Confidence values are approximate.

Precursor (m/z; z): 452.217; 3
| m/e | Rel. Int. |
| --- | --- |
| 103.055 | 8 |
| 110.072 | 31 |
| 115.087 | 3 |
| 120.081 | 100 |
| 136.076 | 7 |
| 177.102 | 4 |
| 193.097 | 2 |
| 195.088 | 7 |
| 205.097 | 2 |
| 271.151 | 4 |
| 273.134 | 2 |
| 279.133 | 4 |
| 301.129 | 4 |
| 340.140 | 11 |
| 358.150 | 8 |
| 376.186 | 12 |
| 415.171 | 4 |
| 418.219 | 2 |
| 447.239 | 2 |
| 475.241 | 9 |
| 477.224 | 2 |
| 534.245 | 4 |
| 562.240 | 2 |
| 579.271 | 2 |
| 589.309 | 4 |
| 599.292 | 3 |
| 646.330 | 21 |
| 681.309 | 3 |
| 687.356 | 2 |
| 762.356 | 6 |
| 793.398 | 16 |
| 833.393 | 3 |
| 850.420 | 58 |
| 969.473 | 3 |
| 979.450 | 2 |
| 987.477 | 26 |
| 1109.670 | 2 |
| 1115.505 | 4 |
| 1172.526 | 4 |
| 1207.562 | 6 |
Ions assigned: {"120.081": "imm F", "850.420": "y8", "110.072": "imm H", "987.477": "y9", "646.330": "y6", "793.398": "y7", "376.186": "y3", "358.150": "GYH internal", "136.076": "imm Y", "195.088": "HG internal", "1207.562": "y11", "415.171": "GYHG internal", "279.133": "y2", "301.129": "YH internal", "271.151": "GGR internal", "177.102": "a2", "534.245": "a5", "589.309": "y5", "833.393": "y8-NH3", "418.219": "FGGR internal", "562.240": "b5", "273.134": "YH-CO internal", "979.450": "b9", "205.097": "b2"}
Peptide matches:
1) FGYHGFGGRPPY: 0.99
PTMs: none
Formula: C66H83N17O15
Theoretical neutral mass: 1353.6255 Da
Cleavages seen: 9 of 11
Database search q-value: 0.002
From protein: Enamelin (ENAM, Q9NRM1)
Position in protein: 203-214
Taxon: Homo sapiens
Neutral mass: 1353.629 Da
Stretches of unproven order: G8-R9, P11-Y12

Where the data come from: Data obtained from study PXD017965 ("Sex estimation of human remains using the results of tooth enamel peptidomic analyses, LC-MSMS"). The specimen is from Homo sapiens. Sample conditions: material: tooth enamel (archaeological remains). Sample preparation did not include digestion with a protease. These spectra were measured on Q Exactive.